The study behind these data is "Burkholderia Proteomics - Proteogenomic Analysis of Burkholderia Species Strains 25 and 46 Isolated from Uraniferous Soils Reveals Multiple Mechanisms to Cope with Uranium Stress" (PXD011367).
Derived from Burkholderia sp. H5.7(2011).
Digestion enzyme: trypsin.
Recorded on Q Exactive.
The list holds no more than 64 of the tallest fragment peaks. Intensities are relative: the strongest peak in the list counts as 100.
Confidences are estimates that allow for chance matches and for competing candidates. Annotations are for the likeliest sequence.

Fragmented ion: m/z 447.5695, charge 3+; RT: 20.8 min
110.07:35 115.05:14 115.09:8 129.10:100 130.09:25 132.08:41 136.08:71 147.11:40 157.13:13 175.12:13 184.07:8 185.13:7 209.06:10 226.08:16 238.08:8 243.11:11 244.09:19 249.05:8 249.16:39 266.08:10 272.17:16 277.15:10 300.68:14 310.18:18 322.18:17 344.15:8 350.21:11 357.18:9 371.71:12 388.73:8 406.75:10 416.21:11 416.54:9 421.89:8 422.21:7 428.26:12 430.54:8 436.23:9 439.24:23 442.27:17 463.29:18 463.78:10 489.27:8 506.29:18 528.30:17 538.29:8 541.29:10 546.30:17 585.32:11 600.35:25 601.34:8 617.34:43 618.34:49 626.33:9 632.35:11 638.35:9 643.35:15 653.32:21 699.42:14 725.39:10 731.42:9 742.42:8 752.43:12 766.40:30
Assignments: y1-18 129.10; y1 147.11; imm. H 110.07; y1-17 130.09; int. GDA 244.09; y4 506.29; y5^2 322.18; b2-17 226.08; y5 643.35; y7^2 428.26; y6^2 371.71; b2 243.11; y8^2 463.78; y6-17 725.39; y10-17^2 541.29; int. GDAL 357.18; y5-17 626.33; y4-17 489.27; y6 742.42
Putative peptide: NQGDALVHSTK(carb)K (prob. 70%); or (carb)-NQGDALVHSTKK (prob. 10%)
Measured neutral mass: 1339.687 Da